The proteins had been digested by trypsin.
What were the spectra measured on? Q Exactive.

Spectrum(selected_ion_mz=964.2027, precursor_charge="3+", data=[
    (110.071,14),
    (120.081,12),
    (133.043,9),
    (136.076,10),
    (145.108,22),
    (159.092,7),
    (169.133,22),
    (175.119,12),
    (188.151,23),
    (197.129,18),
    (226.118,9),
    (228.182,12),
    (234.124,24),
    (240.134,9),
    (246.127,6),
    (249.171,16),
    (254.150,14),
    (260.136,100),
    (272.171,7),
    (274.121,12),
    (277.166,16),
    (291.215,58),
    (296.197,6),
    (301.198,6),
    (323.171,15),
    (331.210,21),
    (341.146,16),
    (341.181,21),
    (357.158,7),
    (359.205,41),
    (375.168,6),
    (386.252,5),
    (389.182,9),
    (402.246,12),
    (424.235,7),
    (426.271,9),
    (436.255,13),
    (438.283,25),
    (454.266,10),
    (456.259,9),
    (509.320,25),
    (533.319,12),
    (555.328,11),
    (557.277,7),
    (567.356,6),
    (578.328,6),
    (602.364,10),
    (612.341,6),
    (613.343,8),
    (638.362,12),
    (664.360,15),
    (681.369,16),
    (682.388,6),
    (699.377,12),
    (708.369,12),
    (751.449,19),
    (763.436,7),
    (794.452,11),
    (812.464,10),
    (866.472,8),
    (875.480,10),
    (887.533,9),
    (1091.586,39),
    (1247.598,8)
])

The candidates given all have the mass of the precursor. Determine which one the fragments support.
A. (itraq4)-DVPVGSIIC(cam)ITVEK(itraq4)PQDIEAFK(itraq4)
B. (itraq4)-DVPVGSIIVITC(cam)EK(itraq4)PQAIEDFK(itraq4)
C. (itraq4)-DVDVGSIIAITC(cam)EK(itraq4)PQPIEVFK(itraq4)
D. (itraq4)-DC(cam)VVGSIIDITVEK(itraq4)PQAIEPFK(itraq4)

A = (itraq4)-DVPVGSIIC(cam)ITVEK(itraq4)PQDIEAFK(itraq4). Matching b and y ions: 15 for A, 12 for B, 4 for C and 3 for D.

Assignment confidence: 99%
What each peak is: 120.081 [F immonium], 133.043 [C(cam) immonium], 145.108 [intact tag], 169.133 [int VP-CO], 197.129 [int VP], 226.118 [int PQ], 246.127 [int IC(cam)-CO], 254.150 [int PVG], 260.136 [b(1)], 274.121 [int IC(cam)], 291.215 [y(1)], 296.197 [int VPV], 331.210 [a(2)], 341.146 [int PQD], 341.181 [int PVGS], 357.158 [int C(cam)IT-H2O], 359.205 [b(2)], 375.168 [int C(cam)IT], 402.246 [int EK(itraq4)], 438.283 [y(2)], 454.266 [int PVGSI], 456.259 [b(3)], 509.320 [y(3)], 555.328 [b(4)], 602.364 [int TVEK(itraq4)], 612.341 [b(5)], 613.343 [int K(itraq4)PQD], 638.362 [y(4)], 681.369 [b(6)-H2O], 682.388 [y(9)²⁺], 699.377 [b(6)], 751.449 [y(5)], 794.452 [b(7)-H2O], 812.464 [b(7)], 866.472 [y(6)], 1091.586 [y(8)]